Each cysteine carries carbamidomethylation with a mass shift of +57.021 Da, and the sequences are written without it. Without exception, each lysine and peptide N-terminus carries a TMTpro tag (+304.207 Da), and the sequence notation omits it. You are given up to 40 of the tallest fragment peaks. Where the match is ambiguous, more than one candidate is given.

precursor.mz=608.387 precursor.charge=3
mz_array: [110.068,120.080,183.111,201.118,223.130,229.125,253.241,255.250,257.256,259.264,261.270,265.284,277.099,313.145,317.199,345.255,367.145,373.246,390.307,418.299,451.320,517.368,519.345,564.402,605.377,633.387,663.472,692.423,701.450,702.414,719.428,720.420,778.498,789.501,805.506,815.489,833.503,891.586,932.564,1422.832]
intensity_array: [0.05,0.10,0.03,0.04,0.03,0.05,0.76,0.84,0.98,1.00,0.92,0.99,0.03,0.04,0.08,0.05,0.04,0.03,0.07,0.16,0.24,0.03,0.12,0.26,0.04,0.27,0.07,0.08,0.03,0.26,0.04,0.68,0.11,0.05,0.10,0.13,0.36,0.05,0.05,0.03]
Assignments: {"y1 +K": 451.320, "y2 +I": 564.402, "y3 +V": 663.472, "y4 +D": 778.498, "y5 +L": 891.586, "b1 +I": 418.299, "b2 +T": 519.345, "b3 +N": 633.387, "b4 +S": 720.420, "b5 +L": 833.503, "b6 +V": 932.564, "b4-18": 702.414, "b5-18": 815.489, "a1": 390.307, "a4": 692.423, "a5": 805.506}
Leading candidate: ITNSLVLDVIK
Confidence: 99%
PTMs: only the fixed ones | Formula: C71[13C]14H149N15[15N]4O23 | Theoretical neutral mass: 1822.1425 Da | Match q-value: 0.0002

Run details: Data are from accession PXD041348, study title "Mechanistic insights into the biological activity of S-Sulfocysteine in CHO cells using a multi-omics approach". The specimen is from Cricetulus griseus. Sample conditions: run type: fraction series; strain: CHO-K1 GS; material: cells; extract: tryptic peptides, high pH reversed-phase fraction; fraction: fraction 4. Proteins were digested with trypsin. MS used: timsTOF Pro.